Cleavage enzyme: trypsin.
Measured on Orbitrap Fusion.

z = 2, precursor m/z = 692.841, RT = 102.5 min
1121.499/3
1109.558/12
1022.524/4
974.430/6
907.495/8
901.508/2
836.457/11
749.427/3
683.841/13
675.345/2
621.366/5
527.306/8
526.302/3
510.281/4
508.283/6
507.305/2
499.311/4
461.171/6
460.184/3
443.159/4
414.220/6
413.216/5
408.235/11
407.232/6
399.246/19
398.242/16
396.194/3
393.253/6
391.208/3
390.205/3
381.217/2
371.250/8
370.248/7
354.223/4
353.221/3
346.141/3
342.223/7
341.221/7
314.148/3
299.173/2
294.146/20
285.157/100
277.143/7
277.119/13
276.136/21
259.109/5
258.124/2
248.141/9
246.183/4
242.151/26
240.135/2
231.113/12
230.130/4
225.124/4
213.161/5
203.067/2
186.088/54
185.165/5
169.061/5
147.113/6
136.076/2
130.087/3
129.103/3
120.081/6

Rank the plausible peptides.
* QFSDASQLDFVK [confident]

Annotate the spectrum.
y1 +K at 147.11, y2 +V at 246.18, y3 +F at 393.25, y4 +D at 508.28, y5 +L at 621.37, y6 +Q at 749.43, y7 +S at 836.46, y8 +A at 907.50, y9 +D at 1022.52, y10 +S at 1109.56, b2 +QF at 276.14, y1-H2O at 129.10, y1-NH3 at 130.09, b2-H2O at 258.12, b2-NH3 at 259.11, b3-NH3 at 346.14, b4-H2O at 460.18, b4-NH3 at 461.17, b9-H2O at 974.43, b10-H2O at 1121.50, a2 at 248.14, prec-H2O^2 at 683.84, F immonium at 120.08

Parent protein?
Partitioning defective 3 homolog (PARD3, Q8TEW0), residues 835 to 846.

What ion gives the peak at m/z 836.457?
The peak at m/z 836.457 is the ion y7, which here means the last 7 residues (SQLDFVK), charge 1+.

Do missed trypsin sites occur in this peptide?
No, none.